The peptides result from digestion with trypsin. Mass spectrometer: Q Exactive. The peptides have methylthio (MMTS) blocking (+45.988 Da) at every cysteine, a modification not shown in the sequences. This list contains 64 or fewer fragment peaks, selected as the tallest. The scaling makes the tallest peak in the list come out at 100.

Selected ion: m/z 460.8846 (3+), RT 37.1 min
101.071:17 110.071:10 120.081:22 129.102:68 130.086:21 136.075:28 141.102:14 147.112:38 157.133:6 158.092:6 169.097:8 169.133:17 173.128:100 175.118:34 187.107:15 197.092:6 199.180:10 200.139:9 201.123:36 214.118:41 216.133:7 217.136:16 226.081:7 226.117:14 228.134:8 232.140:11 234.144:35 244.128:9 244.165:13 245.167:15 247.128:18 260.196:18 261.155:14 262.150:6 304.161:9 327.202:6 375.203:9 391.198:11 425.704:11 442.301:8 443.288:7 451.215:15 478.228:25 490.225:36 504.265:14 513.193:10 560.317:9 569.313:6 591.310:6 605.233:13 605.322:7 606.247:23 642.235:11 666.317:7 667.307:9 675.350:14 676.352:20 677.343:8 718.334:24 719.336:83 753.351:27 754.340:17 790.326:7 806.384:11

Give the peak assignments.
129.102 → y1-H2O
147.112 → y1
490.225 → y4
136.075 → Y immonium
478.228 → b4
130.086 → y1-NH3
101.071 → Q immonium
261.155 → y2
226.117 → b2-H2O
244.128 → b2
790.326 → y7
216.133 → a2
591.310 → b5

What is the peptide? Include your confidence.
DKYALDGQNDNK
Confidence: almost certain, 99%
Competing matches: none found

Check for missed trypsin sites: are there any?
Uncut after K2; total 1.